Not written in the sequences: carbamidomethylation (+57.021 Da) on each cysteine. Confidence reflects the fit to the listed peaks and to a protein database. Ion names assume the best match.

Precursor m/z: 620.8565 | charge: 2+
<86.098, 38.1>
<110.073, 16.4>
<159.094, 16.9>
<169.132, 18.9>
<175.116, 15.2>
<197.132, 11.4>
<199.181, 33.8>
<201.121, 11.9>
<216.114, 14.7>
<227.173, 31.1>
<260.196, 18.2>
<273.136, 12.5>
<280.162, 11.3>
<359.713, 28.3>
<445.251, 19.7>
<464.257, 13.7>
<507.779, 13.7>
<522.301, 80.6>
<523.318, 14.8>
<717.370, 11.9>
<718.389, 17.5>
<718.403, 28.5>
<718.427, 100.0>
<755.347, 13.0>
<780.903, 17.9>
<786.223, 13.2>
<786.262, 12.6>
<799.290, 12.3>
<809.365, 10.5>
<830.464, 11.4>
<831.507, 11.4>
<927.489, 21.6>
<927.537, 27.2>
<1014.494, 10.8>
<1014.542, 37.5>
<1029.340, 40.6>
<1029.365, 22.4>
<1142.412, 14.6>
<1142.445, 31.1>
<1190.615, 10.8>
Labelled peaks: 86.098 (imm L/I); 199.181 (a2+); 227.173 (b2+); 260.196 (y2+); 464.257 (y8++); 507.779 (y9++); 717.370 (y6+); 830.464 (y7+); 1014.542 (y9+)
What it could be:
1) LLSPLQDVDIK: near certain, 99%
Mods: none; Calculated monoisotopic mass: 1239.7075 Da; Error: -7.3 ppm; Intensity explained: 23%; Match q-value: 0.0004; Protein's organism: Homo sapiens; Stretches of unproven order: Q6-D9, I10-K11

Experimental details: In terms of species, the sample is from Homo sapiens. Shotgun proteome profiling of a human induced pluripotent stem cell line using a long monolithic silica C18 column without prefractionation. Replicate injections were measured to build a protein database; no experimental comparison is designed. The protein sample was treated with trypsin for digestion. Spectra from TripleTOF 5600.